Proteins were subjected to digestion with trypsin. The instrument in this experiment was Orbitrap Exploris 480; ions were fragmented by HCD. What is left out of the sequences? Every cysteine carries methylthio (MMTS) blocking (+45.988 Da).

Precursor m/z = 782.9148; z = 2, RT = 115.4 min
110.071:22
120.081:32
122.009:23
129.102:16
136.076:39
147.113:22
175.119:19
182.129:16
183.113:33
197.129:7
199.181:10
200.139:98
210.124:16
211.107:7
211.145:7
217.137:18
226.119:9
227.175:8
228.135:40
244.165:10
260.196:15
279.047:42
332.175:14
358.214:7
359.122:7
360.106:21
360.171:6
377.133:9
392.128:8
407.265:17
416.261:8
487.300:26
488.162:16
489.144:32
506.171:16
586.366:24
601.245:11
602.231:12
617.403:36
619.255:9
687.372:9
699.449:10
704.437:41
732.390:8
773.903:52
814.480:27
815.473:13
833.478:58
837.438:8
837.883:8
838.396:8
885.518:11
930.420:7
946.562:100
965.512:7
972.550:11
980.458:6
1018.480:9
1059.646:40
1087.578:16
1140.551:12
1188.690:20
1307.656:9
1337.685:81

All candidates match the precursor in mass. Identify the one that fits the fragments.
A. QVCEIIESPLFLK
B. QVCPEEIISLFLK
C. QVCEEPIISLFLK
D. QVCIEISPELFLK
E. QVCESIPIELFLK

Best fit: A
Matching the b and y ions to the spectrum gives 14 for A, 7 for B, 9 for C, 10 for D and 9 for E.

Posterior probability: 0.99
Fragment ions: 147.113 y_1, 260.196 y_2, 407.265 y_3, 617.403 y_5, 704.437 y_6, 833.478 y_7, 946.562 y_8, 1059.646 y_9, 1188.690 y_10, 1337.685 y_11, 228.135 b_2, 377.133 b_3, 506.171 b_4, 619.255 b_5, 129.102 y_1-H2O, 815.473 y_7-H2O, 210.124 b_2-H2O, 211.107 b_2-NH3, 359.122 b_3-H2O, 360.106 b_3-NH3, 488.162 b_4-H2O, 489.144 b_4-NH3, 601.245 b_5-H2O, 602.231 b_5-NH3, 1140.551 b_10-H2O, 200.139 a_2, 773.903 p-H2O^2+, 199.181 int II-CO, 211.145 int PL, 227.175 int II, 279.047 int CE, 358.214 int PLF, 392.128 int CEI, 120.081 Imm-F